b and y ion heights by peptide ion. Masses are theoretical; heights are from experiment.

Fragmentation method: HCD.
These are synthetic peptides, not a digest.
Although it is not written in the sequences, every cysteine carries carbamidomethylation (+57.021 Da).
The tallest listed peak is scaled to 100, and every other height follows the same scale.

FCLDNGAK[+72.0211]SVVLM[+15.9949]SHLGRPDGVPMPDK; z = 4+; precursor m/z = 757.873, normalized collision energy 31
```text
m/z = 147.113; int = 36; label = y1
m/z = 262.140; int = 11; label = y2
m/z = 294.147; int = 10; label = y5^2
m/z = 359.193; int = 67; label = y3
m/z = 371.190; int = 2; label = y10^3
m/z = 372.191; int = 3; label = y7^2
m/z = 478.231; int = 4; label = y9^2
m/z = 490.233; int = 2; label = y4
m/z = 582.771; int = 5; label = b10^2
m/z = 584.793; int = 25; label = y11^2
m/z = 587.286; int = 47; label = y5
m/z = 622.318; int = 11; label = y17^3
m/z = 641.335; int = 10; label = y12^2
m/z = 655.341; int = 32; label = y18^3
m/z = 684.352; int = 13; label = y19^3
m/z = 688.848; int = 8; label = b12^2
m/z = 709.864; int = 9; label = y13^2
m/z = 724.363; int = 2; label = b19^3
m/z = 743.376; int = 18; label = y7
m/z = 751.057; int = 35; label = y20^3
m/z = 753.380; int = 30; label = y14^2
m/z = 793.743; int = 7; label = y22^3
m/z = 826.898; int = 17; label = y15^2
m/z = 831.758; int = 12; label = y23^3
m/z = 870.100; int = 18; label = y24^3
m/z = 883.440; int = 29; label = y16^2
m/z = 907.795; int = 9; label = y25^3
m/z = 930.953; int = 15; label = b16^2
m/z = 932.974; int = 29; label = y17^2
m/z = 955.455; int = 3; label = y9
m/z = 959.464; int = 2; label = b17^2
m/z = 982.508; int = 28; label = y18^2
m/z = 1026.024; int = 100; label = y19^2
m/z = 1065.467; int = 2; label = b9
m/z = 1111.556; int = 1; label = y10
m/z = 1126.082; int = 25; label = y20^2
m/z = 1161.601; int = 1; label = y21^2
m/z = 1168.578; int = 3; label = y11
m/z = 1190.112; int = 5; label = y22^2
m/z = 1247.133; int = 1; label = y23^2
m/z = 1304.646; int = 2; label = y24^2
m/z = 1418.721; int = 4; label = y13
m/z = 1652.788; int = 3; label = y15
```

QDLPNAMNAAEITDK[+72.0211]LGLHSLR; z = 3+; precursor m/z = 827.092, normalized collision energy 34
```text
m/z = 175.119; int = 21; label = y1
m/z = 244.093; int = 100; label = b2
m/z = 256.651; int = 5; label = y4^2
m/z = 288.203; int = 8; label = y2
m/z = 313.193; int = 1; label = y5^2
m/z = 341.703; int = 4; label = y6^2
m/z = 357.177; int = 56; label = b3
m/z = 375.235; int = 33; label = y3
m/z = 398.245; int = 3; label = y7^2
m/z = 454.230; int = 1; label = b4
m/z = 498.303; int = 5; label = y8^2
m/z = 512.294; int = 39; label = y4
m/z = 555.817; int = 3; label = y9^2
m/z = 568.273; int = 1; label = b5
m/z = 606.341; int = 8; label = y10^2
m/z = 625.378; int = 12; label = y5
m/z = 639.310; int = 4; label = b6
m/z = 662.883; int = 6; label = y11^2
m/z = 682.399; int = 87; label = y6
m/z = 727.404; int = 5; label = y12^2
m/z = 762.923; int = 8; label = y13^2
m/z = 770.350; int = 2; label = b7
m/z = 795.484; int = 44; label = y7
m/z = 798.441; int = 6; label = y14^2
m/z = 855.463; int = 8; label = y15^2
m/z = 884.393; int = 2; label = b8
m/z = 920.983; int = 8; label = y16^2
m/z = 955.430; int = 2; label = b9
m/z = 956.501; int = 6; label = y17^2
m/z = 995.600; int = 50; label = y8
m/z = 1013.523; int = 4; label = y18^2
m/z = 1026.467; int = 1; label = b10
m/z = 1062.049; int = 22; label = y19^2
m/z = 1110.627; int = 42; label = y9
m/z = 1118.591; int = 2; label = y20^2
m/z = 1155.510; int = 2; label = b11
m/z = 1211.674; int = 91; label = y10
m/z = 1324.758; int = 44; label = y11
m/z = 1453.801; int = 38; label = y12
m/z = 1484.669; int = 3; label = b14
m/z = 1524.838; int = 31; label = y13
m/z = 1595.875; int = 17; label = y14
m/z = 1709.918; int = 16; label = y15
m/z = 1840.959; int = 5; label = y16
m/z = 1911.996; int = 2; label = y17
```

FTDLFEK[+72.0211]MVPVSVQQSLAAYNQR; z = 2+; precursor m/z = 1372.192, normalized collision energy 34
```text
m/z = 175.119; int = 9; label = y1
m/z = 249.123; int = 3; label = b2
m/z = 303.178; int = 2; label = y2
m/z = 364.150; int = 9; label = b3
m/z = 417.220; int = 7; label = y3
m/z = 477.234; int = 23; label = b4
m/z = 580.284; int = 8; label = y4
m/z = 624.303; int = 5; label = b5
m/z = 651.321; int = 8; label = y5
m/z = 722.358; int = 7; label = y6
m/z = 753.345; int = 4; label = b6
m/z = 835.442; int = 3; label = y7
m/z = 922.474; int = 8; label = y8
m/z = 953.461; int = 6; label = b7
m/z = 1050.533; int = 5; label = y9
m/z = 1084.502; int = 4; label = b8
m/z = 1178.591; int = 10; label = y10
m/z = 1183.570; int = 2; label = b9
m/z = 1277.660; int = 5; label = y11
m/z = 1364.692; int = 17; label = y12
m/z = 1463.760; int = 2; label = y13
m/z = 1560.813; int = 100; label = y14
m/z = 1659.881; int = 15; label = y15
m/z = 1790.922; int = 6; label = y16
m/z = 1991.038; int = 3; label = y17
```

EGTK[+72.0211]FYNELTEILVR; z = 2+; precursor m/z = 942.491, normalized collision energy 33
```text
m/z = 175.119; int = 21; label = y1
m/z = 187.071; int = 3; label = b2
m/z = 274.187; int = 9; label = y2
m/z = 288.119; int = 2; label = b3
m/z = 387.271; int = 20; label = y3
m/z = 488.235; int = 6; label = b4
m/z = 500.355; int = 18; label = y4
m/z = 629.398; int = 9; label = y5
m/z = 635.304; int = 3; label = b5
m/z = 730.446; int = 28; label = y6
m/z = 798.367; int = 1; label = b6
m/z = 843.530; int = 32; label = y7
m/z = 972.572; int = 26; label = y8
m/z = 1041.452; int = 4; label = b8
m/z = 1086.615; int = 62; label = y9
m/z = 1249.679; int = 100; label = y10
m/z = 1396.747; int = 70; label = y11
m/z = 1596.863; int = 6; label = y12
```

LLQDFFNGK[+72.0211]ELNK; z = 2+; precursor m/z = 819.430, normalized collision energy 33
```text
m/z = 147.113; int = 17; label = y1
m/z = 227.175; int = 49; label = b2
m/z = 261.156; int = 56; label = y2
m/z = 355.234; int = 18; label = b3
m/z = 374.240; int = 41; label = y3
m/z = 470.261; int = 23; label = b4
m/z = 503.282; int = 41; label = y4
m/z = 617.329; int = 6; label = b5
m/z = 703.398; int = 20; label = y5
m/z = 746.378; int = 2; label = b12^2
m/z = 760.420; int = 100; label = y6
```

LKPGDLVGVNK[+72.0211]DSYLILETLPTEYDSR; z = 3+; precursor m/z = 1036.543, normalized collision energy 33
```text
m/z = 175.119; int = 4; label = y1
m/z = 242.186; int = 9; label = b2
m/z = 262.151; int = 39; label = y2
m/z = 377.178; int = 3; label = y3
m/z = 434.196; int = 3; label = y7^2
m/z = 511.287; int = 4; label = b5
m/z = 540.241; int = 8; label = y4
m/z = 624.372; int = 2; label = b6
m/z = 654.862; int = 2; label = b12^2
m/z = 669.284; int = 3; label = y5
m/z = 698.378; int = 2; label = b13^2
m/z = 723.440; int = 4; label = b7
m/z = 770.332; int = 5; label = y6
m/z = 779.909; int = 3; label = b14^2
m/z = 836.451; int = 3; label = b15^2
m/z = 867.384; int = 100; label = y7
m/z = 879.530; int = 5; label = b9
m/z = 892.993; int = 1; label = b16^2
m/z = 980.468; int = 19; label = y8
m/z = 993.573; int = 2; label = b10
m/z = 1014.057; int = 1; label = b18^2
m/z = 1081.516; int = 31; label = y9
m/z = 1193.689; int = 1; label = b11
m/z = 1210.559; int = 28; label = y10
m/z = 1308.716; int = 2; label = b12
m/z = 1323.643; int = 27; label = y11
m/z = 1395.748; int = 2; label = b13
m/z = 1436.727; int = 10; label = y12
m/z = 1549.811; int = 3; label = y13
m/z = 1558.811; int = 3; label = b14
m/z = 1671.895; int = 3; label = b15
m/z = 1784.979; int = 2; label = b16
m/z = 1799.906; int = 1; label = y15
```

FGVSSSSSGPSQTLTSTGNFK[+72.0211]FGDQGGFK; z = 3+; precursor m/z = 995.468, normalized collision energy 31
```text
m/z = 147.113; int = 38; label = y1
m/z = 176.105; int = 2; label = y3^2
m/z = 205.097; int = 49; label = b2
m/z = 304.166; int = 39; label = b3
m/z = 351.203; int = 25; label = y3
m/z = 391.198; int = 15; label = b4
m/z = 408.224; int = 40; label = y4
m/z = 536.283; int = 40; label = y5
m/z = 565.262; int = 3; label = b6
m/z = 652.294; int = 7; label = b7
m/z = 708.331; int = 80; label = y7
m/z = 739.326; int = 7; label = b8
m/z = 796.347; int = 4; label = b9
m/z = 855.400; int = 100; label = y8
m/z = 893.400; int = 7; label = b10
m/z = 938.957; int = 11; label = y17^2
m/z = 980.432; int = 6; label = b11
m/z = 1055.516; int = 29; label = y9
m/z = 1065.503; int = 4; label = b21^2
m/z = 1108.491; int = 3; label = b12
m/z = 1123.540; int = 1; label = y21^2
m/z = 1167.548; int = 3; label = b23^2
m/z = 1202.584; int = 14; label = y10
m/z = 1209.538; int = 14; label = b13
m/z = 1210.572; int = 4; label = y23^2
m/z = 1316.627; int = 9; label = y11
m/z = 1322.622; int = 5; label = b14
m/z = 1373.648; int = 24; label = y12
m/z = 1423.670; int = 1; label = b15
m/z = 1474.696; int = 4; label = y13
m/z = 1561.728; int = 5; label = y14
m/z = 1662.776; int = 13; label = y15
m/z = 1775.860; int = 2; label = y16
m/z = 1782.814; int = 1; label = b19
m/z = 1876.908; int = 2; label = y17
```

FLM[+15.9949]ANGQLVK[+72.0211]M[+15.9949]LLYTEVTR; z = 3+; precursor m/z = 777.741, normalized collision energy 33
```text
m/z = 175.119; int = 9; label = y1
m/z = 261.160; int = 6; label = b2
m/z = 276.167; int = 7; label = y2
m/z = 375.235; int = 10; label = y3
m/z = 384.698; int = 1; label = y6^2
m/z = 408.195; int = 10; label = b3
m/z = 479.232; int = 4; label = b4
m/z = 504.278; int = 11; label = y4
m/z = 571.300; int = 1; label = y9^2
m/z = 593.275; int = 5; label = b5
m/z = 595.816; int = 11; label = b10^2
m/z = 605.325; int = 40; label = y5
m/z = 650.297; int = 5; label = b6
m/z = 669.333; int = 3; label = b11^2
m/z = 671.358; int = 4; label = y10^2
m/z = 725.875; int = 1; label = b12^2
m/z = 768.389; int = 100; label = y6
m/z = 778.355; int = 14; label = b7
m/z = 782.417; int = 1; label = b13^2
m/z = 881.473; int = 67; label = y7
m/z = 891.439; int = 15; label = b8
m/z = 962.514; int = 2; label = y16^2
m/z = 990.508; int = 19; label = b9
m/z = 994.557; int = 47; label = y8
m/z = 1141.592; int = 21; label = y9
m/z = 1190.624; int = 5; label = b10
m/z = 1337.659; int = 2; label = b11
m/z = 1341.708; int = 14; label = y10
m/z = 1440.777; int = 4; label = y11
m/z = 1450.743; int = 1; label = b12
m/z = 1553.861; int = 1; label = y12
```